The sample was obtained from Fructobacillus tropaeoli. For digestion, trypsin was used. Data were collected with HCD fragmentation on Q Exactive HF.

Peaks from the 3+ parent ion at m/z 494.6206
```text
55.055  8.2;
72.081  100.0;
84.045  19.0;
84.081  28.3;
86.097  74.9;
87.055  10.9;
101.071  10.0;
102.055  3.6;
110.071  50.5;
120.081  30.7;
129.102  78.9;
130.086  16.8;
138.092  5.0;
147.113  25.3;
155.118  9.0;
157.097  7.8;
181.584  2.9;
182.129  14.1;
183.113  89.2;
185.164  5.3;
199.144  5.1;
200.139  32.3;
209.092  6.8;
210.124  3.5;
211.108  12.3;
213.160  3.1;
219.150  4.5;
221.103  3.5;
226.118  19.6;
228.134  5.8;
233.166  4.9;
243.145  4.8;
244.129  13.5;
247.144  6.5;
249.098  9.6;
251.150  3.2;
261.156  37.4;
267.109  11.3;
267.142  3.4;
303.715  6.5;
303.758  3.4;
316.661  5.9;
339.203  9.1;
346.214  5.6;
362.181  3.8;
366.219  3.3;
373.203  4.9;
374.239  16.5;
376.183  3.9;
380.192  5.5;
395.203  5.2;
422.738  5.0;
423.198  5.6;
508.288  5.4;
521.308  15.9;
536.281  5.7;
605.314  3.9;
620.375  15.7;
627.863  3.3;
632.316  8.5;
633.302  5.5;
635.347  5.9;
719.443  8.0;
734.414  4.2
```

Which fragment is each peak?
72.081 immonium V, 129.102 y(1)-H2O, 86.097 immonium L/I, 110.071 immonium H, 261.156 y(2), 200.139 a(2), 120.081 immonium F, 84.081 immonium K-NH3, 147.113 y(1), 84.045 immonium E-H2O, 130.086 y(1)-NH3, 374.239 y(3), 521.308 y(4), 620.375 y(5), 244.129 y(2)-NH3, 211.108 b(2)-NH3, 267.109 int EH, 87.055 immonium N, 101.071 a(1), 249.098 int EH-H2O, 632.316 b(6)-H2O, 719.443 y(6), 157.097 int VG, 247.144 int VF, 316.661 b(6)-H2O^2+, 228.134 b(2), 423.198 int GVEH, 346.214 int VVF, 633.302 b(6)-NH3, 380.192 int EHL, 185.164 int LV-CO, 199.144 int VV, 422.738 b(8)-H2O^2+, 373.203 b(7)-H2O^2+, 243.145 y(2)-H2O, 219.150 int VF-CO, 362.181 int EHL-H2O, 102.055 immonium E, 210.124 b(2)-H2O, 267.142 b(3)-H2O, 627.863 y(11)^2+, 251.150 int HL, 213.160 int LV

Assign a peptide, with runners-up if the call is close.
QVGVEHLVVFLNK 0.99